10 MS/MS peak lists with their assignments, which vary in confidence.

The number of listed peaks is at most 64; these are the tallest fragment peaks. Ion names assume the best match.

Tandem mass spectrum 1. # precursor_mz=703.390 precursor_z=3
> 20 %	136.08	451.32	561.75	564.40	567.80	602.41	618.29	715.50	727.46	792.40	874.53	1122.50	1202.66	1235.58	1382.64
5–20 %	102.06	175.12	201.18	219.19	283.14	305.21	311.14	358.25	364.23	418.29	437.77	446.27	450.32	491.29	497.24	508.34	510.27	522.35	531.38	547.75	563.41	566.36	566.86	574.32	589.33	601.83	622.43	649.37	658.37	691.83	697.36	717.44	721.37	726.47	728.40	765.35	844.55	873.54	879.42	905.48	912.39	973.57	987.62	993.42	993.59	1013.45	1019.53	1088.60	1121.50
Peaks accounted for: 175.12 is y1+ +R; 446.27 is y4+ +GTI; 574.32 is y5+ +Q; 721.37 is y6+ +M[Oxidation]; 792.40 is y7+ +A; 905.48 is y8+ +I; 1019.53 is y9+ +N; 510.27 is y9++; 418.29 is b1+ +[iTRAQ8plex]-I; 531.38 is b2+ +L; 602.41 is b3+ +A; 715.50 is b4+ +L; 844.55 is b5+ +E; 973.57 is b6+ +E; 1088.60 is b7+ +D; 1202.66 is b8+ +N; 728.40 is y7-CH4SO+; 102.06 is imm(E); 305.21 is intact tag
Ranked matches:
1) [iTRAQ8plex]-ILALEEDNIAM[Oxidation]QGTIR as its M+1 isotope: 0.90
Elemental formula: C83[13C]7H155N24[15N]O30S | Theoretical neutral mass: 2106.1298 Da | Order taken from the database: G13-I15

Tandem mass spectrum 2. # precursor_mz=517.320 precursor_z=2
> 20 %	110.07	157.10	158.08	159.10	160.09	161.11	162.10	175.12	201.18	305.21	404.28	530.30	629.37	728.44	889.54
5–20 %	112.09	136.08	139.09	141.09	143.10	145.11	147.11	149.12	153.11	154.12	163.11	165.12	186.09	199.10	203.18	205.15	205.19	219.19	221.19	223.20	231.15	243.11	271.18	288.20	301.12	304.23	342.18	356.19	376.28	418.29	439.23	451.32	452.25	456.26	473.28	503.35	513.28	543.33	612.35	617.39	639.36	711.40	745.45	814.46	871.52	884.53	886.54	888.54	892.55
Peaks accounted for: 175.12 is y1+ +R; 543.33 is y5+; 404.28 is b1+ +[iTRAQ8plex]-V; 612.35 is y6-H2O+; 376.28 is a1+; 112.09 is imm(R-NH3); 305.21 is intact tag
Ranked matches:
1) [iTRAQ8plex]-VSPLSAR: 0.40

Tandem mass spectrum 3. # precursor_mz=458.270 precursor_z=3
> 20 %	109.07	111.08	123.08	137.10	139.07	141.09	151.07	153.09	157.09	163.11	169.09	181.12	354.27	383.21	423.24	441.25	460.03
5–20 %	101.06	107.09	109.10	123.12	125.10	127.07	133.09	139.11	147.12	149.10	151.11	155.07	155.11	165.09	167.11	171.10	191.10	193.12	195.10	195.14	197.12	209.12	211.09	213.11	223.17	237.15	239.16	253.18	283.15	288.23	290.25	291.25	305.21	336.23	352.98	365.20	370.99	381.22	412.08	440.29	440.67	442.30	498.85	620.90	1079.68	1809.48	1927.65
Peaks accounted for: nothing assigned
Ranked matches: no confident match

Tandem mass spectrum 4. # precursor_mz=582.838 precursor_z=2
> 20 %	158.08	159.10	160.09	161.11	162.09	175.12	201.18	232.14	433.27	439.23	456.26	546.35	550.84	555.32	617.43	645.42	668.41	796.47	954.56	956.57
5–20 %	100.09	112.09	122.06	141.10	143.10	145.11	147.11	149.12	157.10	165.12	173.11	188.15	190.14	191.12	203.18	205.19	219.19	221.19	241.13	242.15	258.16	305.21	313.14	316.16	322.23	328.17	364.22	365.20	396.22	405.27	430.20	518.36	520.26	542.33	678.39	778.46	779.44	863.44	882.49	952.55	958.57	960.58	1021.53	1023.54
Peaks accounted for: 175.12 is y1+ +R; 520.26 is y4+ +PTM[Oxidation]; 433.27 is b1+ +[iTRAQ8plex]-Q; 546.35 is b2+ +L; 645.42 is b3+ +V; 258.16 is y2-CH4SO+; 456.26 is y4-CH4SO+; 555.32 is y5-CH4SO+; 668.41 is y6-CH4SO+; 405.27 is a1+; 518.36 is a2+; 617.43 is a3+; 550.84 is p-CH4SO++; 112.09 is imm(R-NH3); 305.21 is intact tag
Ranked matches:
1) [iTRAQ8plex]-QLVPTM[Oxidation]R: 0.25

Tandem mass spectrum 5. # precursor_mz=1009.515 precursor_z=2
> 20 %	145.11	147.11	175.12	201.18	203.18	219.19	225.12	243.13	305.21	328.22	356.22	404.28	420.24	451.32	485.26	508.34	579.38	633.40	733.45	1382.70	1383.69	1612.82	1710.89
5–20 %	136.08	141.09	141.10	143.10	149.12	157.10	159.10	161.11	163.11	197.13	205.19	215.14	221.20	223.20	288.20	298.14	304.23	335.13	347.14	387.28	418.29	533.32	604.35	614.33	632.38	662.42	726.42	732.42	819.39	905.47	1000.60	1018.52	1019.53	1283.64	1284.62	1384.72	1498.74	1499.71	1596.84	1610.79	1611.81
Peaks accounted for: 451.32 is y1+ +K[iTRAQ8plex]; 508.34 is y2+ +G; 579.38 is y3+ +A; 726.42 is y4+ +M[Oxidation]; 243.13 is b2+ +[Acetyl]-SI; 356.22 is b3+ +L; 485.26 is b4+ +E; 819.39 is b7+ +YNG; 733.45 is y5-CH4SO+; 225.12 is b2-H2O+; 215.14 is a2+; 328.22 is a3+; 335.13 is YNG internal; 347.14 is GAAM[Oxidation] internal; 136.08 is imm(Y)
Ranked matches:
1) [Acetyl]-SILEYNGAAM[Oxidation]IAM[Oxidation]AGK[iTRAQ8plex]: 0.90
Elemental formula: C80[13C]7H144N21[15N]O28S2 | Theoretical neutral mass: 2017.0167 Da | Taxon: Phaeodactylum tricornutum | Order taken from the database: S1-I2, Y5-G7, A8-A12

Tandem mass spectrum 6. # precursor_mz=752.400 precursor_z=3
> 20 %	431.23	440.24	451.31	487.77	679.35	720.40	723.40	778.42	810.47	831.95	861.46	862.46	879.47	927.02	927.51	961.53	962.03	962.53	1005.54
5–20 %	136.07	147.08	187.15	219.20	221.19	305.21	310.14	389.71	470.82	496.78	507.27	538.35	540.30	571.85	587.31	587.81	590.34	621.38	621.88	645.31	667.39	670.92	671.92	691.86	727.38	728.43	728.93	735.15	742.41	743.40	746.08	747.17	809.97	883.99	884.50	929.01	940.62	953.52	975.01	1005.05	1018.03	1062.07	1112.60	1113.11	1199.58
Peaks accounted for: nothing assigned
Ranked matches: unidentified

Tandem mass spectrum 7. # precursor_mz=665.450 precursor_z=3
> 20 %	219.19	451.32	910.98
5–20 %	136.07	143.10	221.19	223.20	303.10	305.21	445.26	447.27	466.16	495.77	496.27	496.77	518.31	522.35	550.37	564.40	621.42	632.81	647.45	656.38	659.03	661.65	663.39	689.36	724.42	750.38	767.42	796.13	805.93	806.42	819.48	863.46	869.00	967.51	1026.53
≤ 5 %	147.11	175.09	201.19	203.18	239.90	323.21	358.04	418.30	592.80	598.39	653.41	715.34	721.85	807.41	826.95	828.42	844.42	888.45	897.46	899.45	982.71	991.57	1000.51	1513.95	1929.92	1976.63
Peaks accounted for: nothing assigned
Ranked matches: unidentified

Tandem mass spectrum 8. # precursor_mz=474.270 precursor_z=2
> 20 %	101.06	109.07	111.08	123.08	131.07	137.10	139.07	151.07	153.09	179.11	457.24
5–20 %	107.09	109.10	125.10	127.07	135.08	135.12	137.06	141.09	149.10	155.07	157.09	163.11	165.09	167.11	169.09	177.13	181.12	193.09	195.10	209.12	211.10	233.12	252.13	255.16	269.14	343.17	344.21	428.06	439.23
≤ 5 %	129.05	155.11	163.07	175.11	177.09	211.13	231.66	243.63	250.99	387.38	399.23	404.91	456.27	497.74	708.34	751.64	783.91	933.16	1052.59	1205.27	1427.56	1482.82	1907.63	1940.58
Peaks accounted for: nothing assigned
Ranked matches: unknown

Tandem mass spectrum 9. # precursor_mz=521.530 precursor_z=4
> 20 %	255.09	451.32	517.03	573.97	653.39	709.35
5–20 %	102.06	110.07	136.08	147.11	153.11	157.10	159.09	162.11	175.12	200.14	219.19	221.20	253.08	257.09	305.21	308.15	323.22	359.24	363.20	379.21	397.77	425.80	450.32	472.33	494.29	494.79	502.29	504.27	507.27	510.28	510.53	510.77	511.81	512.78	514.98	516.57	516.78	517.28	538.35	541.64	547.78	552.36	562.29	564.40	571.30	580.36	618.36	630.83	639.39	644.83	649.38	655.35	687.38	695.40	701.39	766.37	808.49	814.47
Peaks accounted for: 451.32 is y1+ +K[iTRAQ8plex]; 552.36 is y2+ +T; 507.27 is b2+ +[iTRAQ8plex]-SD; 379.21 is b4++ +IH; 571.30 is b7++ +PTW; 644.83 is b8++ +F; 709.35 is b9++ +E; 766.37 is b10++ +N; 649.38 is y3-NH3+; 655.35 is y8-NH3++; 562.29 is b7-H2O++; 517.03 is p-H2O++++; 517.28 is p-NH3++++; 102.06 is imm(E); 110.07 is imm(H); 159.09 is imm(W); 305.21 is intact tag
Ranked matches:
1) [iTRAQ8plex]-SDIHPTWFENTK[iTRAQ8plex]: 0.80

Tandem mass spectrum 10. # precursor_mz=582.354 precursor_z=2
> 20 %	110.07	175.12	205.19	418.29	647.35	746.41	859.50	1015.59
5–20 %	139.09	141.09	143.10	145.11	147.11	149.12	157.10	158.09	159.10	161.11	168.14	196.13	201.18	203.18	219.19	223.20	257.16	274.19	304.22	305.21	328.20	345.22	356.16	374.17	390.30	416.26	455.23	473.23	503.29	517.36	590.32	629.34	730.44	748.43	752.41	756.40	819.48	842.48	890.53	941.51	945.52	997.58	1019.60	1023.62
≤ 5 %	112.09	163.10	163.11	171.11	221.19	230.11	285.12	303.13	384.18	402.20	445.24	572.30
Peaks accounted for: 175.12 is y1+ +R; 274.19 is y2+ +V; 345.22 is y3+ +A; 647.35 is y6+ +STN; 746.41 is y7+ +V; 418.29 is b1+ +[iTRAQ8plex]-L; 517.36 is b2+ +V; 819.48 is b5+ +STN; 890.53 is b6+ +A; 158.09 is y1-NH3+; 257.16 is y2-NH3+; 328.20 is y3-NH3+; 629.34 is y6-H2O+; 390.30 is a1+; 285.12 is STN-H2O internal; 303.13 is STN internal; 374.17 is STNA internal; 402.20 is VSTN internal; 112.09 is imm(R-NH3)
Ranked matches:
1) [iTRAQ8plex]-LVSTNAVR: 0.60

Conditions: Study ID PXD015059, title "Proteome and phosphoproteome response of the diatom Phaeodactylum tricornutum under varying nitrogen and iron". The sample under study is from Phaeodactylum tricornutum. The digestion used trypsin. The measurements were made on LTQ Orbitrap Velos.